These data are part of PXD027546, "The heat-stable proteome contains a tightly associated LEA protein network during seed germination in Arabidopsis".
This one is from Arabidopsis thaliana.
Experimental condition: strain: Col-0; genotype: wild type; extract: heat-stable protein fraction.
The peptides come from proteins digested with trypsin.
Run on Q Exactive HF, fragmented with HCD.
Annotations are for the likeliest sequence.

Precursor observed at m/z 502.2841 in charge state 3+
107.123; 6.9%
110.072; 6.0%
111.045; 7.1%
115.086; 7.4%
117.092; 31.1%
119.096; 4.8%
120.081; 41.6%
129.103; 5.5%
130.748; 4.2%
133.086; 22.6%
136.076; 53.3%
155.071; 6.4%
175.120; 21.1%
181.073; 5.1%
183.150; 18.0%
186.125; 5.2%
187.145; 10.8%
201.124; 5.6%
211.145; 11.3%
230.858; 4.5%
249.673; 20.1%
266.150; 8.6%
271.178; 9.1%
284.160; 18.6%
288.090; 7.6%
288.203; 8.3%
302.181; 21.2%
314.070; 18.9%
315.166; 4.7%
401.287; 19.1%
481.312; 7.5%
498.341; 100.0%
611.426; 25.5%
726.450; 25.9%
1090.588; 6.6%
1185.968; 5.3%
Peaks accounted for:
136.076,immonium Y
175.120,y1
183.150,internal LP-28
201.124,b2
211.145,internal LP
249.673,y4(2+)
271.178,y2-17
284.160,b3-18
288.203,y2
315.166,internal LNS
401.287,y3
481.312,y4-17
498.341,y4
611.426,y5
726.450,y6
1090.588,y9
Ranking:
  ISTLNSYDLPILR (99%)
Modifications: none
Calculated mass: 1503.8297 Da
Backbone bonds with an ion: 8 of 12
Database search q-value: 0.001
Precursor neutral mass: 1503.830 Da